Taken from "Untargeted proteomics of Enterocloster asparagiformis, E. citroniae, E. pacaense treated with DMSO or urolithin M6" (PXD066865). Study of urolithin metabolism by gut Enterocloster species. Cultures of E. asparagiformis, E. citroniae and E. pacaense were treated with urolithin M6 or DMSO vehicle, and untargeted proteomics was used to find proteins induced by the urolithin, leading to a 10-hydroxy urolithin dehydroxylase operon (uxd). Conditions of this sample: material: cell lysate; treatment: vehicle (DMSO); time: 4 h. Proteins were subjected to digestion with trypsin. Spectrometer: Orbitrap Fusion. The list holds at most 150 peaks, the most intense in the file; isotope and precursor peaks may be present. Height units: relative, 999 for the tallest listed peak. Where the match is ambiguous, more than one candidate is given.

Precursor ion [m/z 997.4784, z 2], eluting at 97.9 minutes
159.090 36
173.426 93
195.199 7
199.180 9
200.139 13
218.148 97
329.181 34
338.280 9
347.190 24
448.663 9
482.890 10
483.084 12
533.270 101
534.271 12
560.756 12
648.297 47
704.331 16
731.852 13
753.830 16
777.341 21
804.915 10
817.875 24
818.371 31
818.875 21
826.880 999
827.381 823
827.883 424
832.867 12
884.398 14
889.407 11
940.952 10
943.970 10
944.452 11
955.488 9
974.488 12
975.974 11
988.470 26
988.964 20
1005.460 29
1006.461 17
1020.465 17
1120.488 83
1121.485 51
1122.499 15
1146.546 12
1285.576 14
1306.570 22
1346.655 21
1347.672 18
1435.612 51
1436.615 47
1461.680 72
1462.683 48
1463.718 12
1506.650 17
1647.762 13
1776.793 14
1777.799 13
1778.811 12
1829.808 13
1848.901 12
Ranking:
1) ILDPRDTYATAEDWEAK (very high, 99%)
Modified residues: none
Formula: C88H132N22O31
Calculated monoisotopic mass: 1992.9429 Da
Error: -0.3 ppm
Matched intensity: 82%
Cleavages seen: 8 of 16
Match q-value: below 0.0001
Source protein: Phosphoenolpyruvate carboxykinase (ATP) (pckA, C0D045)
Protein positions: 487-503
Measured neutral mass: 1992.942 Da
Stretches of unproven order: P4-Y8, A9-A11, A16-K17
Interpreted peaks: 159.090 immonium W, 199.180 a2, 200.139 y2-18, 218.148 y2, 329.181 y3-18, 347.190 y3, 533.270 y4, 534.271 y4 isotope, 648.297 y5, 704.331 internal PRDTYA, 777.341 y6, 817.875 y14-18(2+), 818.371 y14-17(2+), 818.875 y14-17(2+) isotope, 826.880 y14(2+), 827.381 y14(2+) isotope, 827.883 y14(2+) 2nd isotope, 884.398 y15(2+), 974.488 b8, 988.470 precursor-18(2+), 988.964 precursor-18(2+) isotope, 1020.465 y9, 1346.655 b12, 1461.680 b13, 1462.683 b13 isotope, 1647.762 b14, 1776.793 b15, 1777.799 b15 isotope, 1778.811 b15 2nd isotope, 1829.808 b16-18